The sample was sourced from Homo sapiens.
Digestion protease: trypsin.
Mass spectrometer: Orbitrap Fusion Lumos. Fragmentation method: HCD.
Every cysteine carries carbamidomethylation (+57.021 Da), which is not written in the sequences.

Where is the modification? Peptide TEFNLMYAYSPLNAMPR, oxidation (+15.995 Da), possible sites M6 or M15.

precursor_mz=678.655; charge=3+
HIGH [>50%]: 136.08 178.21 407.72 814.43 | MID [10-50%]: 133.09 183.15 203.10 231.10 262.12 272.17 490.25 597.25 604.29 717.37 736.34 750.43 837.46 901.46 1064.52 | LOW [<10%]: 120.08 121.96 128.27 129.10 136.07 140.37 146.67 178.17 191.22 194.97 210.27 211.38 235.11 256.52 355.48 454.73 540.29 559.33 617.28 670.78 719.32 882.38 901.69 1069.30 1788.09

The peptide is TEFNLMYAYSPLNAM(+15.99)PR; the site is M15. Localization to M15 is in line with y7++ at 407.72, y5 at 604.29 and y7 at 814.43; localization to M6 is not.

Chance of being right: 99%
Annotated peaks:
immonium Y	136.08
y7	814.43
y7++	407.72
y5	604.29
y7-CH4SO	750.43
a2	203.10
y8	901.46
b2	231.10
y6	717.37
b6	736.34
y8-CH4SO	837.46
y2	272.17
y4	490.25
y9	1064.52
internal FN	262.12
y5-CH4SO	540.29
immonium F	120.08
internal YA	235.11